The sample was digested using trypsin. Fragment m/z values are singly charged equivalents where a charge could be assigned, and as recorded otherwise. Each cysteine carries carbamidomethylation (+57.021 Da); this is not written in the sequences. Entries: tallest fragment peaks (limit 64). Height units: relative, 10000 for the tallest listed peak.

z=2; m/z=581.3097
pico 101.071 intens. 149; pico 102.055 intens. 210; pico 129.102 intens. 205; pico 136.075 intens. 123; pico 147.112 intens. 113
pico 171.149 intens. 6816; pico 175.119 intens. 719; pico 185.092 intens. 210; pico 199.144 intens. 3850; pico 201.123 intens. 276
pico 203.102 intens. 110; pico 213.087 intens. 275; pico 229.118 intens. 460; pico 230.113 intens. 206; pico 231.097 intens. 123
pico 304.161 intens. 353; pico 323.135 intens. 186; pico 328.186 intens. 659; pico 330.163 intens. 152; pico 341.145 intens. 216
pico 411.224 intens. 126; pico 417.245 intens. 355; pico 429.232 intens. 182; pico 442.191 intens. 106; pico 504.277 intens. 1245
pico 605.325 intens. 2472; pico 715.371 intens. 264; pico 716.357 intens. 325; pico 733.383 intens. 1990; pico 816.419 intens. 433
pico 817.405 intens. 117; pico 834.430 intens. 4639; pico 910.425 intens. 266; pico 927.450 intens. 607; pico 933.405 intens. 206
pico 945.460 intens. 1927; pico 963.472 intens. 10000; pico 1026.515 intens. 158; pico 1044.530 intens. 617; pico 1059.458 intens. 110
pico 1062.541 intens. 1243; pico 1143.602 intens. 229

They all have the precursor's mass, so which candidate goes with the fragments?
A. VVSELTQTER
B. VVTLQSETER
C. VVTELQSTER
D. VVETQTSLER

D = VVETQTSLER.

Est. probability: 99%
Matched peaks: y1 = 175.119 | y2 = 304.161 | y3 = 417.245 | y4 = 504.277 | y5 = 605.325 | y6 = 733.383 | y7 = 834.430 | y8 = 963.472 | y9 = 1062.541 | b2 = 199.144 | b3 = 328.186 | b4 = 429.232 | y6-H2O = 715.371 | y6-NH3 = 716.357 | y7-H2O = 816.419 | y7-NH3 = 817.405 | y8-H2O = 945.460 | y9-H2O = 1044.530 | b4-H2O = 411.224 | a2 = 171.149 | int(SL) = 201.123 | int(ET-CO) = 203.102 | int(ET-H2O) = 213.087 | int(VE) = 229.118 | int(TQ) = 230.113 | int(ET) = 231.097 | int(VET) = 330.163 | Q immonium = 101.071 | E immonium = 102.055